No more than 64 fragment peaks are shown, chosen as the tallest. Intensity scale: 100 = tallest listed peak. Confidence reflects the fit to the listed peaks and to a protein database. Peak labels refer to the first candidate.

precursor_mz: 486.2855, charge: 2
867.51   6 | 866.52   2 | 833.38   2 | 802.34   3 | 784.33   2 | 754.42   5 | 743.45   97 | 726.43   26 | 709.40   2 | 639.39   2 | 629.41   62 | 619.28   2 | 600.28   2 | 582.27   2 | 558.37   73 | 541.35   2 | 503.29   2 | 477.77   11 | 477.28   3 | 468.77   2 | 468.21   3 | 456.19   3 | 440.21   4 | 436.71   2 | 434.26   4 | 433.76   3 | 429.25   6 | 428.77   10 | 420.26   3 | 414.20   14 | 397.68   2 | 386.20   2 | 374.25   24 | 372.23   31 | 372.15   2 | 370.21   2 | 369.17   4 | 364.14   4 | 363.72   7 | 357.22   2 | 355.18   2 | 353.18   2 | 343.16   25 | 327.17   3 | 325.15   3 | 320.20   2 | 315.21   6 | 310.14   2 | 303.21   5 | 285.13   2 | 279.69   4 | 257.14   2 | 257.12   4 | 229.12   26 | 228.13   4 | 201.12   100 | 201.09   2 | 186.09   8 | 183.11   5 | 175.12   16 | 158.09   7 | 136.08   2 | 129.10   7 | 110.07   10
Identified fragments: 175.12 y1 | 303.21 y2 | 374.25 y3 | 558.37 y5 | 279.69 y5 2+ | 629.41 y6 | 315.21 y6 2+ | 743.45 y7 | 372.23 y7 2+ | 428.77 y8 2+ | 229.12 b2 | 343.16 b3 | 414.20 b4 | 158.09 y1-NH3 | 357.22 y3-NH3 | 541.35 y5-NH3 | 726.43 y7-NH3 | 363.72 y7-NH3 2+ | 420.26 y8-NH3 2+ | 325.15 b3-H2O | 468.21 b5-NH3 | 201.12 a2 | 386.20 a4 | 477.28 prec-H2O 2+ | 477.77 prec-NH3 2+ | 186.09 NA internal | 228.13 LN internal | 257.12 NAA internal | 370.21 LNAA internal
Proposed peptide: DLNAAIAKR
Conf.: confident
Competing matches: none in contention
Elemental formula: C41H74N14O13
Theoretical neutral mass: 970.5560 Da
Error: +0.5 ppm
Share of listed intensity explained: 84%
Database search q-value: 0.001
From protein: Cap-specific mRNA (nucleoside-2'-O-)-methyltransferase 2 (CMTR2, Q8IYT2)
Species: Homo sapiens

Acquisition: The sample under study is from Homo sapiens. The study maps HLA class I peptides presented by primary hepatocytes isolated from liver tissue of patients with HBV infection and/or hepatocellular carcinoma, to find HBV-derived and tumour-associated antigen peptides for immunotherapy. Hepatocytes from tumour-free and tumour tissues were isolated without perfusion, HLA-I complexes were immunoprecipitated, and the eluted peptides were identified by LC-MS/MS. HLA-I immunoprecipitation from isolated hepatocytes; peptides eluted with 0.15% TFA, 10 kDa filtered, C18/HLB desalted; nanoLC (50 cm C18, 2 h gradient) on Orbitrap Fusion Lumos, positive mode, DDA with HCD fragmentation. Experimental condition: extract: HLA-I bound peptides (immunoprecipitation). Digestion: none; peptides measured without protease treatment. Spectra from Orbitrap Fusion Lumos, fragmentation method HCD.